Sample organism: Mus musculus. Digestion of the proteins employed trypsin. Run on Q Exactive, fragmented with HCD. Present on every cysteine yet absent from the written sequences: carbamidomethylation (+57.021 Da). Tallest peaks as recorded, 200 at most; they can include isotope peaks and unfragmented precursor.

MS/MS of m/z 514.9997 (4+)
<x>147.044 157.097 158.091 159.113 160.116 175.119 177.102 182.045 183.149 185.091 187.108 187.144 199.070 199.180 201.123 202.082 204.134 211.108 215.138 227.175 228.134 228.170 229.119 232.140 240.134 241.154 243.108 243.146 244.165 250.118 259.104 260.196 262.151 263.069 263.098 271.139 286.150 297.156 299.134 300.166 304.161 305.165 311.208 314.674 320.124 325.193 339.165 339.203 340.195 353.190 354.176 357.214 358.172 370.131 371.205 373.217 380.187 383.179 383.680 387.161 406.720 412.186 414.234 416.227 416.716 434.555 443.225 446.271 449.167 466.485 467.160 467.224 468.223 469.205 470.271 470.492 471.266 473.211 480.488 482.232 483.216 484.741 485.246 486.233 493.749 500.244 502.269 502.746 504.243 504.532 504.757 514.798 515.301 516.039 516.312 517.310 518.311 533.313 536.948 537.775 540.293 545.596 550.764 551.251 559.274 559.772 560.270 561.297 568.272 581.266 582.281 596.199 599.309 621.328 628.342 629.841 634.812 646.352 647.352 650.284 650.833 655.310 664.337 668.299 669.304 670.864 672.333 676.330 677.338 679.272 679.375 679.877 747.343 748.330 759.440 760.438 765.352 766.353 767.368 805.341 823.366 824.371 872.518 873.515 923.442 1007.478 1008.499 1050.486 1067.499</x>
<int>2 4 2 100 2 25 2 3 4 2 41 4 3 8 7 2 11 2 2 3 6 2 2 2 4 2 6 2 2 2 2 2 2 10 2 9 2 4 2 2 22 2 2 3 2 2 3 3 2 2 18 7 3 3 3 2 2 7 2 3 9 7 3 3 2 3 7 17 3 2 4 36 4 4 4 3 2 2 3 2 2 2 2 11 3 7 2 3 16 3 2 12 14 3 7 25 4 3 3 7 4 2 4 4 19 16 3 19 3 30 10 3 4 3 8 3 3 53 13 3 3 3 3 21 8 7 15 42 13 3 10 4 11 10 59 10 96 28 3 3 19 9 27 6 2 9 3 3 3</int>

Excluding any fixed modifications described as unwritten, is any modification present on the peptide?
Yes, the following: oxidation on M7 and a diglycine remnant of ubiquitin on K10.

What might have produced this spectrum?
  KVEGFDM[Oxidation]VQK[GG]PSNYER (confident)

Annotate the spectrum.
765.352 y6, 676.330 b6, 467.224 y3, 581.266 y4, 766.353 y6 iso1, 175.119 y1, 304.161 y2, 668.299 y5, 559.274 y8-H2O^2+, 823.366 b7, 561.297 b5, 559.772 y8-H2O^2+ iso1, 504.243 y7^2+, 677.338 b6 iso1, 747.343 y6-H2O, 748.330 y6-NH3, 824.371 b7 iso1, 669.304 y5 iso1, 383.179 y6^2+, 357.214 b3, 412.186 b7^2+, 470.271 internal-VQK[GG], 468.223 y3 iso1, 467.160 internal-GFDM[Oxidation], 1050.486 b9, 560.270 y8-H2O^2+ iso2, 650.284 y5-H2O, 414.234 b4, 449.167 internal-EGFD, 568.272 y8^2+, 339.203 b3-H2O, 383.680 y6^2+ iso1, 305.165 y2 iso1, 299.134 internal-PSN, 320.124 internal-GFD, 286.150 y2-H2O, 158.091 y1-NH3, 228.170 b2

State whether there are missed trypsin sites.
No cut occurred after K1, so the count is 1.

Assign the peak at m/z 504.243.
The ion at m/z 504.243 is y7^2+, corresponding to the last 7 residues (KPSNYER), charge 2+.

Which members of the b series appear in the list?
b2, b3, b4, b5, b6, b7 and b9.

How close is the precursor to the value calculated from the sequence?
The calculated value is m/z 514.9994, and the resulting error is +0.6 ppm.